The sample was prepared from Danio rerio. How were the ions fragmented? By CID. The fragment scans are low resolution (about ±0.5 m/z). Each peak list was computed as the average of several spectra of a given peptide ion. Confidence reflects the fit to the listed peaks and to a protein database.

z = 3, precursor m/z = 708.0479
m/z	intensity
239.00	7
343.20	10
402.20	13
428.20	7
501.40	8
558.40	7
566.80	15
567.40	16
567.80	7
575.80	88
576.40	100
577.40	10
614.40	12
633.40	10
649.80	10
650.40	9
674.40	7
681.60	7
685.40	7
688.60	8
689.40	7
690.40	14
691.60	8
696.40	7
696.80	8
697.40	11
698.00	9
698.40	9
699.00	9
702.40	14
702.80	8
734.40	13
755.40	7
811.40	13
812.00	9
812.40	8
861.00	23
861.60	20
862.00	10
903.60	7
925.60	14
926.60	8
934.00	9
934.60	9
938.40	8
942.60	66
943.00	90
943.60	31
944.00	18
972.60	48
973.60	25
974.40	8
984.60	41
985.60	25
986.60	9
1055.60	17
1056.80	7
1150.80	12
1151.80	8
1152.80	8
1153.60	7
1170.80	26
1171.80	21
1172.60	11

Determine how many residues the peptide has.
It has 18 residues.

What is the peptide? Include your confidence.
THYVINEDPKTNHIIVTK (confidence 0.99)

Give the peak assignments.
b3	402.20
b4	501.40
y10++	575.80
b5	614.40
y11++	633.40
b11++	649.80
y17+++	674.40
y12++ or b12-H2O++	698.00
prec-H2O+++	702.40
y14++	811.40
y15++	861.00
y8	925.60
y8 M+1	926.60
y16++	943.00
b8	972.60
b8 M+1	973.60
y10	1150.80
y10 M+1	1151.80

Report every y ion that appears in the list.
y8, y10, y11, y14, y15, y16 and y17.